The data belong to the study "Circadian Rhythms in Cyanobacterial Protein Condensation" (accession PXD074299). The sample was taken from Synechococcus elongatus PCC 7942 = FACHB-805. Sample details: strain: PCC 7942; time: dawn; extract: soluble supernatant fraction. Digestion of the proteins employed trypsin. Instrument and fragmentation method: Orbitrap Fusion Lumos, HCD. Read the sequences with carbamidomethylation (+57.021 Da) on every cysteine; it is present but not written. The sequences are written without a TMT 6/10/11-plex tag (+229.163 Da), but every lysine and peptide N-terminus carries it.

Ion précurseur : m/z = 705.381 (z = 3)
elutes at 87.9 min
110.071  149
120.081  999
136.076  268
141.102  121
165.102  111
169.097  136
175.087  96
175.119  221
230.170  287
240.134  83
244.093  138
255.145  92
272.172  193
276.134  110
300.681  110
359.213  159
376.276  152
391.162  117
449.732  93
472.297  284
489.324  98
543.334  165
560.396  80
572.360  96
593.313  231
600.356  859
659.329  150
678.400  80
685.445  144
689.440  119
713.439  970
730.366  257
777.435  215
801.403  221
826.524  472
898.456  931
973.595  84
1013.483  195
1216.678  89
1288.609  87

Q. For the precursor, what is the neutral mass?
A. Neutral mass = 3 × (m/z − 1.00728) = 2113.121 Da.

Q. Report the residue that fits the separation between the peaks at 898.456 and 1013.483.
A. With a residue mass of 115.027, aspartate (D) matches the gap of 115.027.

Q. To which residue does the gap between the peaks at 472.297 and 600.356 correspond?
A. The spacing comes out at 128.059. That corresponds to glutamine (Q), residue mass 128.059.

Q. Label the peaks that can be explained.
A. 175.119 y1 | 272.172 y2 | 659.329 y5 | 730.366 y6 | 801.403 y7 | 898.456 y8 | 449.732 y8^2+ | 1013.483 y9 | 1288.609 y11 | 359.213 b1 | 472.297 b2 | 600.356 b3 | 713.439 b4 | 826.524 b5 | 973.595 b6 | 1216.678 b8 | 255.145 y2-NH3 | 572.360 a3 | 685.445 a4 | 141.102 internal-PA-CO | 169.097 internal-PA | 240.134 internal-PAA | 244.093 internal-QD | 276.134 internal-FQ | 391.162 internal-FQD | 120.081 imm(F) | 230.170 whole tag

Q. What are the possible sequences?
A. ELQLIFQDPAACLNPR
Confidence: 99%
Next best: n/a